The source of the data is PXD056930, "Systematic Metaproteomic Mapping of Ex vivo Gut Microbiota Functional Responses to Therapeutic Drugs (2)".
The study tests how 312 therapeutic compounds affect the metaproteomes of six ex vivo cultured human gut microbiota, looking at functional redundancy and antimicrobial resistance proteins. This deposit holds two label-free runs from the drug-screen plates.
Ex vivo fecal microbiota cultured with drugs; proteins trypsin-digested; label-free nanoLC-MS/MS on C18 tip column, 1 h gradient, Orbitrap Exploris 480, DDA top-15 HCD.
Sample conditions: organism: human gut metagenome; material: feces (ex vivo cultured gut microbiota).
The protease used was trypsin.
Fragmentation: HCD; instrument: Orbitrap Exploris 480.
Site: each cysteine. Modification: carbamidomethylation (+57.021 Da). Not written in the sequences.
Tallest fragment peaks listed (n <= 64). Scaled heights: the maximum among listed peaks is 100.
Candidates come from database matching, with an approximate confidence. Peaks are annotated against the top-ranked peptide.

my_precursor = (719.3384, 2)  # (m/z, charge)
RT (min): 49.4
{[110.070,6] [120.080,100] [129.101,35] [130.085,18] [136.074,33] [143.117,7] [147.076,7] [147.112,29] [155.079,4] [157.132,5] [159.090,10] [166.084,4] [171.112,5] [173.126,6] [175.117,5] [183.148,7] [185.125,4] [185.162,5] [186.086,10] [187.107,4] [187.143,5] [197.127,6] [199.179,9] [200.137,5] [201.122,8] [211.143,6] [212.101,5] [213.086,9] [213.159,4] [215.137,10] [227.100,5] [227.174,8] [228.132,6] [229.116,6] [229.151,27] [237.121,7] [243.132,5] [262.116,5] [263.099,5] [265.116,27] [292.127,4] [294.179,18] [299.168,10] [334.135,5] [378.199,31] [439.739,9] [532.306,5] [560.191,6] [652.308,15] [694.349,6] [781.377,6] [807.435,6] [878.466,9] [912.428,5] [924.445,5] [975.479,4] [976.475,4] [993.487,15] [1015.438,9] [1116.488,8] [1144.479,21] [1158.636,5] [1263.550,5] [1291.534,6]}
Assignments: 120.080 -> F immonium, 129.101 -> y1-H2O, 130.085 -> y1-NH3, 147.112 -> y1, 294.179 -> y2, 334.135 -> int. DAF, 439.739 -> y7^2+, 560.191 -> b5, 694.349 -> y5, 807.435 -> y6, 878.466 -> y7, 975.479 -> y8-H2O, 976.475 -> y8-NH3, 993.487 -> y8, 1015.438 -> b9, 1116.488 -> a10, 1144.479 -> b10, 1263.550 -> a11, 1291.534 -> b11
Call: (pyro)-QDAFDAIRDEFK (very strong, 99%)
Mass error: +3.5 ppm
Matched intensity: 46%